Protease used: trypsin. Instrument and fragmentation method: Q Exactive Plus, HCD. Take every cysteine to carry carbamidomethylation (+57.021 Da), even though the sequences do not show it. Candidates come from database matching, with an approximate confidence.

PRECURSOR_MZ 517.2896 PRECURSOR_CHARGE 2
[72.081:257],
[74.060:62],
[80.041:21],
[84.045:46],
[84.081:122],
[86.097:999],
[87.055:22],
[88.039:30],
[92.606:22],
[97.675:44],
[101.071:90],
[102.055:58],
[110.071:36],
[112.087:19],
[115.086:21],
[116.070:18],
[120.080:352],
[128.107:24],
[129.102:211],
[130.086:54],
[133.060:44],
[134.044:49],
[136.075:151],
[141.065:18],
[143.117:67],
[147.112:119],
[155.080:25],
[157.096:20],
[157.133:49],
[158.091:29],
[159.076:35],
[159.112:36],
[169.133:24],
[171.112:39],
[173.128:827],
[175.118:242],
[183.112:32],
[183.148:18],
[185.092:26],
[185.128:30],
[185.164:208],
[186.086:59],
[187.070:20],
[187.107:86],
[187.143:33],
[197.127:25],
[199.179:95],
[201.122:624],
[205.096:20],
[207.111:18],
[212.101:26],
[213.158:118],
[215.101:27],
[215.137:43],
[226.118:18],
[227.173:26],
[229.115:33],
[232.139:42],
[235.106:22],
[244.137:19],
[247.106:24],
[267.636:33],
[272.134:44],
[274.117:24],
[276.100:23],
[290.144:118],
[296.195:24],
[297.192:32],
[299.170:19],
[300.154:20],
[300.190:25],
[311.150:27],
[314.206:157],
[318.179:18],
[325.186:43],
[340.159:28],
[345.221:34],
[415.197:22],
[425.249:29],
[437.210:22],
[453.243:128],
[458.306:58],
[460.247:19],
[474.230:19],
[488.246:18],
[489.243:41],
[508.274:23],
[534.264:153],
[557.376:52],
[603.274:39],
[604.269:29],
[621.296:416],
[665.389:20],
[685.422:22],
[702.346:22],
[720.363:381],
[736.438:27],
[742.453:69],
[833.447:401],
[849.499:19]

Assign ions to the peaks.
72.081: imm(V) | 74.060: a1+ | 86.097: imm(L/I) | 88.039: imm(D) | 112.087: imm(R-NH3) | 120.080: imm(F) | 157.096: internal-SP-CO | 158.091: y1-NH3+ | 159.112: internal-VS-CO | 173.128: a2+ | 175.118: y1+ | 183.112: b2-H2O+ | 185.092: internal-SP | 185.164: internal-VL-CO | 187.107: internal-VS | 201.122: b2+ | 213.158: internal-VL | 267.636: y4++ | 272.134: y2-H2O+ | 290.144: y2+ | 296.195: b3-H2O+ | 300.190: internal-LVS | 311.150: y5++ | 314.206: b3+ | 437.210: y3+ | 508.274: prec-H2O++ | 534.264: y4+ | 604.269: y5-NH3+ | 621.296: y5+ | 702.346: y6-H2O+ | 720.363: y6+ | 833.447: y7+

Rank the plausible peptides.
1) TVLVSPFDR 99%

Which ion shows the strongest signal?
m/z 86.097 is due to imm(L/I), that is, the immonium ion of leucine or isoleucine.